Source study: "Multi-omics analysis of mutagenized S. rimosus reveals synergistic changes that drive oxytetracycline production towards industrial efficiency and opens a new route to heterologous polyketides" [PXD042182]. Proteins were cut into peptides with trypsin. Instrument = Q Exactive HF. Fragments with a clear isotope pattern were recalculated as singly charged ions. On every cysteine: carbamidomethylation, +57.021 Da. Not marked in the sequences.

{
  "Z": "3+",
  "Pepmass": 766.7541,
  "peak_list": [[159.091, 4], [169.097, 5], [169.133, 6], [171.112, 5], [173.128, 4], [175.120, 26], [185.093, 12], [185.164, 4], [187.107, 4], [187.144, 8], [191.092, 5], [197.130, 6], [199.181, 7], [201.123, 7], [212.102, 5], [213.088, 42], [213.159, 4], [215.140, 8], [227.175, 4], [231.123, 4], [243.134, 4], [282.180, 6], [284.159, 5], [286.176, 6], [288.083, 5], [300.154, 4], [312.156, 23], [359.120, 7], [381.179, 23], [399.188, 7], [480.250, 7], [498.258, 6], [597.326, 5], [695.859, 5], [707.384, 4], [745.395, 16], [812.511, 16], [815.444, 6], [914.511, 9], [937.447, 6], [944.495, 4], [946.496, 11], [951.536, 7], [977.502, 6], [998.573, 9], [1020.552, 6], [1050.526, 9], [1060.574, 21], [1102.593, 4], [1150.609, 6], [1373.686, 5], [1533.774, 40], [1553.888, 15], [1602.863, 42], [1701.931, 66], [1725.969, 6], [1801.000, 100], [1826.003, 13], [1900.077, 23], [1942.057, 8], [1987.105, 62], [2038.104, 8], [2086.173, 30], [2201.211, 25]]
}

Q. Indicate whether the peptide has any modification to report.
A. No.

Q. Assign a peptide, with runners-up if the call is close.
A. PDVSVVVIVYNDADRLPTAVR
Match confidence: 0.99

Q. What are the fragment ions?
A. 169.097 int VS-H2O, 171.112 int AV, 175.120 y1, 185.093 a2, 185.164 int VI-CO, 187.107 int VS, 213.088 b2, 213.159 int VI, 284.159 a3, 286.176 int VSV, 312.156 b3, 381.179 b4-H2O, 399.188 b4, 480.250 b5-H2O, 498.258 b5, 597.326 b6, 695.859 y12²⁺, 745.395 y13²⁺, 812.511 y7, 998.573 y9, 1373.686 y12-NH3, 1602.863 y14, 1701.931 y15, 1801.000 y16, 1900.077 y17, 1987.105 y18, 2086.173 y19, 2201.211 y20

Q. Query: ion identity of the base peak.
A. What appears at m/z 1801.000 is y16, namely the last 16 residues (VVIVYNDADRLPTAVR), charge 1+.